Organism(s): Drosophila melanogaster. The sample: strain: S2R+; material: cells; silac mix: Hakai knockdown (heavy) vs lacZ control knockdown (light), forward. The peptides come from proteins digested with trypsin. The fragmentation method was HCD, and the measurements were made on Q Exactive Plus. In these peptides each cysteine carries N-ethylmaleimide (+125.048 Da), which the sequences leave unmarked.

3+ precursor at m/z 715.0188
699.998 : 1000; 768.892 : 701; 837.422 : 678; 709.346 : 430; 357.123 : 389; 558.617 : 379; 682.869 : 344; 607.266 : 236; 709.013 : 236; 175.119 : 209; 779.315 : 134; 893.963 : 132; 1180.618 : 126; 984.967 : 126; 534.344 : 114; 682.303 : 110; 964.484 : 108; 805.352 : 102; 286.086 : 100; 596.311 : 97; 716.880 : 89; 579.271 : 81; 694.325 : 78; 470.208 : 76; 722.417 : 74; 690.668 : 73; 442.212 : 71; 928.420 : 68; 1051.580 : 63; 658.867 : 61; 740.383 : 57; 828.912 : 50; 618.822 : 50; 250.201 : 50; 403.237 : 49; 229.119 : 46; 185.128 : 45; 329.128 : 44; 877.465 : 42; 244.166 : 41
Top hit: CGAIHGDKSQSERDFVLR, 99%
PTMs: only the fixed ones; Theoretical neutral mass: 2142.0276 Da; Backbone bonds with an ion: 11 of 17; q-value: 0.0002; Neutral mass: 2142.035 Da; Order not fixed by the main ion series: C1-G2, S9-E12, R13-D14, F15-V16
Peak assignments: 175.119 [y1] | 534.344 [y4] | 403.237 [y6++] | 618.822 [y10++] | 682.869 [y11++] | 740.383 [y12++] | 768.892 [y13++] | 837.422 [y14++] | 893.963 [y15++] | 596.311 [y15+++] | 286.086 [b2] | 357.123 [b3] | 470.208 [b4] | 607.266 [b5] | 779.315 [b7] | 805.352 [b14++] | 928.420 [b16++] | 984.967 [b17++] | 828.912 [y14-NH3++] | 329.128 [a3] | 442.212 [a4] | 579.271 [a5] | 709.013 [prec-H2O+++] | 709.346 [prec-NH3+++] | 185.128 [AI internal]